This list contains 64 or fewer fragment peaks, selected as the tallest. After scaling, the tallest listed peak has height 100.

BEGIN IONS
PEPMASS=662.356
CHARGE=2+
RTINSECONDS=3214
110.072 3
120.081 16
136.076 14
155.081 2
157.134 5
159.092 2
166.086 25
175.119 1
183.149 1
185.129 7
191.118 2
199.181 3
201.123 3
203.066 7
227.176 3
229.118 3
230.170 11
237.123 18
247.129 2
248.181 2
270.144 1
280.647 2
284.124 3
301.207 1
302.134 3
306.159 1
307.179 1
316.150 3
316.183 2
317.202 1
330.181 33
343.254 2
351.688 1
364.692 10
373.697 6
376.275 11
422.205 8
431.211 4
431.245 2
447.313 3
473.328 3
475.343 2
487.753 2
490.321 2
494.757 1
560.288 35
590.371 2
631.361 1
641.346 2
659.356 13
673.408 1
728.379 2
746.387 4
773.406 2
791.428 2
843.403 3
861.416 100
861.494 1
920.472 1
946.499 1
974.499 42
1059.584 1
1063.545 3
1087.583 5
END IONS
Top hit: (tmt)-SGGEVSDLLAF [very high]
Mods: a TMT 6/10/11-plex tag on the N-terminus
Elemental formula: C56[13C]4H95N12[15N]O20
Bond coverage: 9 of 10
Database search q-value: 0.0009
Peptide ends: one end was not made by the enzyme
Stretches of unproven order: none
Marked peaks: 166.086 -> y1, 237.123 -> y2, 317.202 -> b1, 431.245 -> b3, 560.288 -> b4, 659.356 -> b5, 746.387 -> b6, 861.416 -> b7, 974.499 -> b8, 1087.583 -> b9, 641.346 -> b5-H2O, 728.379 -> b6-H2O, 843.403 -> b7-H2O, 631.361 -> a5, 946.499 -> a8, 1059.584 -> a9, 157.134 -> LA-CO internal, 185.129 -> LA internal, 199.181 -> LL-CO internal, 201.123 -> EV-CO internal, 203.066 -> SD internal, 227.176 -> LL internal, 229.118 -> EV internal, 284.124 -> VSD-H2O internal, 302.134 -> VSD internal, 316.150 -> EVS internal, 120.081 -> imm F, 230.170 -> whole tag

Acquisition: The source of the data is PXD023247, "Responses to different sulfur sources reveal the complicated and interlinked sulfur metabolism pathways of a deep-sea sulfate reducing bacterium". Taxon: Oceanidesulfovibrio marinus. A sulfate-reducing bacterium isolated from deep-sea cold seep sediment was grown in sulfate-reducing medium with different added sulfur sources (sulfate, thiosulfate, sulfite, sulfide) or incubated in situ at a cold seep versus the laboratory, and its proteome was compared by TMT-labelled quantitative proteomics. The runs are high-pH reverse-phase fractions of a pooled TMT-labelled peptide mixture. Conditions of this sample: run type: fraction series; strain: CS1; material: cells. Protease: trypsin. Mass spectrometer Q Exactive Plus, fragmentation HCD.